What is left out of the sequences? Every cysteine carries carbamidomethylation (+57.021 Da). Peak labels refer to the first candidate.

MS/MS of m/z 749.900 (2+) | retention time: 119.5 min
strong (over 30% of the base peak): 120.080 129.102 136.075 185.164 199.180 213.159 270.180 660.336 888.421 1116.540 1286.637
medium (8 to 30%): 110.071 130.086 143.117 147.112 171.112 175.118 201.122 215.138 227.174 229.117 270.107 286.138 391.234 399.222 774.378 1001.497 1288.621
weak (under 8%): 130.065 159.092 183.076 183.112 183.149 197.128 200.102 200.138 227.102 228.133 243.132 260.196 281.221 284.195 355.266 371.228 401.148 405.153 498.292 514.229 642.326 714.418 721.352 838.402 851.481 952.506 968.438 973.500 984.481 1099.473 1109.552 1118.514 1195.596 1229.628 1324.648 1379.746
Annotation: {"y(1)-H2O": 129.10, "y(1)-NH3": 130.09, "internal-LG-CO": 143.12, "y(1)": 147.11, "internal-LG": 171.11, "a(2)": 185.16, "internal-IN-CO": 200.14, "internal-LD-CO": 201.12, "b(2)": 213.16, "internal-IN": 228.13, "internal-LD": 229.12, "y(2)": 260.20, "internal-PGD": 270.11, "b(3)": 270.18, "internal-LGL": 284.20, "internal-GLD": 286.14, "y(3)": 391.23, "internal-LGLD": 399.22, "internal-PGDM": 401.15, "b(5)": 498.29, "internal-PGDML": 514.23, "y(6)-H2O": 642.33, "y(6)": 660.34, "y(7)": 774.38, "y(8)": 888.42, "y(9)-NH3": 984.48, "y(9)": 1001.50, "y(10)": 1116.54, "y(12)": 1286.64}
Peptide call: VLGLDINNPGDMLK (very strong)
Calculated mass: 1497.7861 Da
From protein: ABCA5 (MEDL_57467, A0A8S3UP62)
Measured neutral mass: 1497.785 Da
Residues whose order the peaks leave open: V1-L2, P9-D11

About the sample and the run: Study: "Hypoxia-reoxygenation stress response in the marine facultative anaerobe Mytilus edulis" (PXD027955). The biological material was derived from Mytilus edulis. Sample conditions: material: digestive gland mitochondria; extract: phosphoprotein enrichment; treatment: hypoxia-reoxygenation (10 min anoxia, 15 min reoxygenation). Proteins were digested with trypsin. Mass spectrometer: Q Exactive.